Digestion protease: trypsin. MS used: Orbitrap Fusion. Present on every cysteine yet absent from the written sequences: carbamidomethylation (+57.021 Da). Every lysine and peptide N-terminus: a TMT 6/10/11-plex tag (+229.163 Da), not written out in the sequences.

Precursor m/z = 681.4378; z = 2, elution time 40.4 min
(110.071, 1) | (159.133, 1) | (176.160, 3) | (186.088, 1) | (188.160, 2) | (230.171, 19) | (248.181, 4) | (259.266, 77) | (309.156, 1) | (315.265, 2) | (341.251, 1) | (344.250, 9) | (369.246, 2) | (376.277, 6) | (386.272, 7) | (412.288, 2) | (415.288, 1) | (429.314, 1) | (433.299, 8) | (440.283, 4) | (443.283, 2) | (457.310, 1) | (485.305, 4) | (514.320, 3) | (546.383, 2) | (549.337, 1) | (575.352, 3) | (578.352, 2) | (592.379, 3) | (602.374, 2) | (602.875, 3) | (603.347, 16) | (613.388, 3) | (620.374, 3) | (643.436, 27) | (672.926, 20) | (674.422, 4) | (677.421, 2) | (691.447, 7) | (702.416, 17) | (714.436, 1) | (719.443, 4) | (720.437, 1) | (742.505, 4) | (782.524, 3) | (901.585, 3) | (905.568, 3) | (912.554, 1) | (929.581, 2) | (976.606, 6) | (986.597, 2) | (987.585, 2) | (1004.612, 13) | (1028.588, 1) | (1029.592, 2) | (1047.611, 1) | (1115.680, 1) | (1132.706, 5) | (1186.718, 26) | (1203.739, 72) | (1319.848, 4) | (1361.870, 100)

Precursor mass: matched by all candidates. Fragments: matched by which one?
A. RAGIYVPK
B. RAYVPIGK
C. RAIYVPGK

B, RAYVPIGK. Counting the matched b and y ions gives 7 for A, 13 for B and 8 for C.

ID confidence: 0.99
Assignments: cleaved tag (230.171) | y1 (376.277) | b1 (386.272) | y2-H2O (415.288) | a2 (429.314) | y2 (433.299) | b2-NH3 (440.283) | b2 (457.310) | y3 (546.383) | a3 (592.379) | b3-NH3 (603.347) | b3 (620.374) | y4 (643.436) | precursor-NH3(2+) (672.926) | a4 (691.447) | b4-NH3 (702.416) | b4 (719.443) | y5 (742.505) | a6 (901.585) | y6 (905.568) | b6-NH3 (912.554) | b6 (929.581) | y7 (976.606) | b7 (986.597) | precursor (1361.870)